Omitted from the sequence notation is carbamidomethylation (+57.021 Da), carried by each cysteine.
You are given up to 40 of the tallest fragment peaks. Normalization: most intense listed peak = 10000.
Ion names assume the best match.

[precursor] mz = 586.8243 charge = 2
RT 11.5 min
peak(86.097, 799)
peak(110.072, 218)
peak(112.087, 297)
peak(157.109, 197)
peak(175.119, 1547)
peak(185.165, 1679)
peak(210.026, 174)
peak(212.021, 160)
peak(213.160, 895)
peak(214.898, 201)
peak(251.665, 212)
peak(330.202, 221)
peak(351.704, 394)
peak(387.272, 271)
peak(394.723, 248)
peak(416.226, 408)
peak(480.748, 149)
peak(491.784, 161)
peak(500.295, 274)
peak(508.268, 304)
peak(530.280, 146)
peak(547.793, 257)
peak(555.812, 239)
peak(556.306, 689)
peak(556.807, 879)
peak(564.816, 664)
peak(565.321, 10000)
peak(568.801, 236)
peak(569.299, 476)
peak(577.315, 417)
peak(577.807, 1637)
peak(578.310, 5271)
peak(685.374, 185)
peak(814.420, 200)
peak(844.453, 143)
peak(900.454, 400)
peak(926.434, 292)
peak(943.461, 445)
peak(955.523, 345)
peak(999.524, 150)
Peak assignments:
y1 175.119
y5++ 351.704
y6++ 416.226
y7++ 480.748
y8++ 530.280
b2 213.160
y1-H2O 157.109
y5-NH3 685.374
y6-NH3 814.420
y7-NH3 943.461
a2 185.165
p-NH3++ 578.310
imm. L/I 86.097
imm. R-NH3 112.087
First choice: LVEEAERK[Carbamyl]R - probable, 85%; none of these - unlikely, 15%
Precursor error: +2.7 ppm; Share of listed intensity explained: 40%; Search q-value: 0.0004; Source protein: Mannosylglycerate hydrolase MGH1-like glycoside hydrolase domain-containing protein (NITINOP_0664, A0A0S4KMP4); Neutral mass: 1171.634 Da; Stretches of unproven order: A5-K8

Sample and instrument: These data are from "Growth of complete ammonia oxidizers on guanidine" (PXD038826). The sample analysed here came from Candidatus Nitrospira inopinata. The peptides result from digestion with trypsin. Instrument = Q Exactive HF; fragmentation = HCD.